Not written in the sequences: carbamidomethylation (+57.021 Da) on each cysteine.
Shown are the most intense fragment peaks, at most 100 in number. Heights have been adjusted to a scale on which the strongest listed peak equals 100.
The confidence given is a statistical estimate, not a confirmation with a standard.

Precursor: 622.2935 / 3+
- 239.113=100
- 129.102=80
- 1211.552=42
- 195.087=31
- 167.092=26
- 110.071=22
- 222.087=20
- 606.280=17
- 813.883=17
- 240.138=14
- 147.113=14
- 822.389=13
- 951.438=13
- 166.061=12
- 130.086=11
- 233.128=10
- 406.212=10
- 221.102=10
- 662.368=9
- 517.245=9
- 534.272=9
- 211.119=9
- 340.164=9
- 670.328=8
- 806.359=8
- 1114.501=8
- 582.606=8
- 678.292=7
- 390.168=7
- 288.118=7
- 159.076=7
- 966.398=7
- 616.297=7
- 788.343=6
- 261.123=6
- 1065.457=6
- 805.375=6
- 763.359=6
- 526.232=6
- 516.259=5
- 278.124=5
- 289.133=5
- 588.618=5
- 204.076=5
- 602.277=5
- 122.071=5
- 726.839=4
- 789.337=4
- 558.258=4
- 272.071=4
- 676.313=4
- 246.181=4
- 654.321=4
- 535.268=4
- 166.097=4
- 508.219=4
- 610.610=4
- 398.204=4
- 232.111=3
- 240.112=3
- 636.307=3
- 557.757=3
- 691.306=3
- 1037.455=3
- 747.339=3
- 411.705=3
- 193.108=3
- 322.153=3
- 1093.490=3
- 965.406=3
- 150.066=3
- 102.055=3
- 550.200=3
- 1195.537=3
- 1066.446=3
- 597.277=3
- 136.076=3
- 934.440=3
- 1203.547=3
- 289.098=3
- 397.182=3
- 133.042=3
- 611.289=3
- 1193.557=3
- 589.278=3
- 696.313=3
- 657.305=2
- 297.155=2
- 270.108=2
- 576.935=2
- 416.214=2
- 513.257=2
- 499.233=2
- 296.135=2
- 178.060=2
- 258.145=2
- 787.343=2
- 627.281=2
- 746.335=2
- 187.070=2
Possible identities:
* THTGEKPYECKQCVK | firm, 99%
Precursor error: -1.1 ppm
Intensity explained: 68%
Order not fixed by the main ion series: T1-H2
Marked peaks: 147.113: y1 | 246.181: y2 | 406.212: y3 | 534.272: y4 | 662.368: y5 | 822.389: y6 | 411.705: y6++ | 951.438: y7 | 1114.501: y8 | 557.757: y8++ | 1211.552: y9 | 606.280: y9++ | 670.328: y10++ | 763.359: y12++ | 813.883: y13++ | 239.113: b2 | 340.164: b3 | 397.182: b4 | 654.321: b6 | 129.102: y1-H2O | 130.086: y1-NH3 | 516.259: y4-H2O | 517.245: y4-NH3 | 805.375: y6-NH3 | 597.277: y9-H2O++ | 221.102: b2-H2O | 322.153: b3-H2O | 508.219: b5-H2O | 636.307: b6-H2O | 657.305: b11-H2O++ | 211.119: a2 | 616.297: prec-H2O+++ | 159.076: int TG | 187.070: int GE | 233.128: int PY-CO | 258.145: int EK | 261.123: int PY | 270.108: int TGE-H2O | 278.124: int HTG-H2O | 288.118: int TGE | 289.098: int QC | 289.133: int CK | 296.135: int HTG | 390.168: int PYE | 416.214: int TGEK | 550.200: int PYEC | 678.292: int PYECK | 102.055: imm(E) | 110.071: imm(H) | 133.042: imm(C(cam)) | 136.076: imm(Y) | 558.258: y8++ isotope

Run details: The sample: run type: standard. The data were collected using HCD fragmentation. Material: synthetic peptides.